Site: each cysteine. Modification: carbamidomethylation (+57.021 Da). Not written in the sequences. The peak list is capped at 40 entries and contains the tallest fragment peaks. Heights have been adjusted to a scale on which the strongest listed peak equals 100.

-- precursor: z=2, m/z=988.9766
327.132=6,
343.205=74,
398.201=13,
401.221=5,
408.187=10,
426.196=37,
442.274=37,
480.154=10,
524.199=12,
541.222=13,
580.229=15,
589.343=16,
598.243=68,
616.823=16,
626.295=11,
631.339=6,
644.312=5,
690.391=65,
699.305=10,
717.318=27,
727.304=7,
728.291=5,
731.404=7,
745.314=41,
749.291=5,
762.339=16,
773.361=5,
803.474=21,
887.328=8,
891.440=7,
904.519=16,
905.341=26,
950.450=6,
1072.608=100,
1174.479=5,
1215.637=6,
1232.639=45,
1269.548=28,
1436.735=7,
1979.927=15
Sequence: [Gln->pyro-Glu]-QNTVDGFCPATLTFVPAR
Confidence: 99%
PTMs: cyclisation to pyroglutamate on the N-terminus
Chemical formula: C88H133N23O27S
Share of listed intensity explained: 88%
Cleavages seen: 12 of 17
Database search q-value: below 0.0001
Precursor neutral mass: 1975.939 Da
Order taken from the database: Q1-T3, P9-A10, P16-R18
Assignments:
327.13 → b3
343.21 → y3
398.20 → a4
408.19 → b4-H2O
426.20 → b4
442.27 → y4
480.15 → int(DGFC)
524.20 → b5-NH3
541.22 → b5
580.23 → b6-H2O
589.34 → y5
598.24 → b6
616.82 → y11^2
631.34 → int(PATLTF)
690.39 → y6
717.32 → a7
727.30 → b7-H2O
728.29 → b7-NH3
745.31 → b7
803.47 → y7
887.33 → b8-H2O
904.52 → y8
905.34 → b8
1072.61 → y10
1174.48 → b11
1232.64 → y11
1269.55 → b12-H2O
1436.74 → y13

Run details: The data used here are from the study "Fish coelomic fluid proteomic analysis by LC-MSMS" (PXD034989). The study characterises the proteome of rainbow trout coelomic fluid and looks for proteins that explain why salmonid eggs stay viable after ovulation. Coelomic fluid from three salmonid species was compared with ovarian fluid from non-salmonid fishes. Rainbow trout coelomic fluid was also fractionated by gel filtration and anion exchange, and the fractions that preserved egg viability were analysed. Cleavage enzyme: trypsin. Instrument = timsTOF Pro.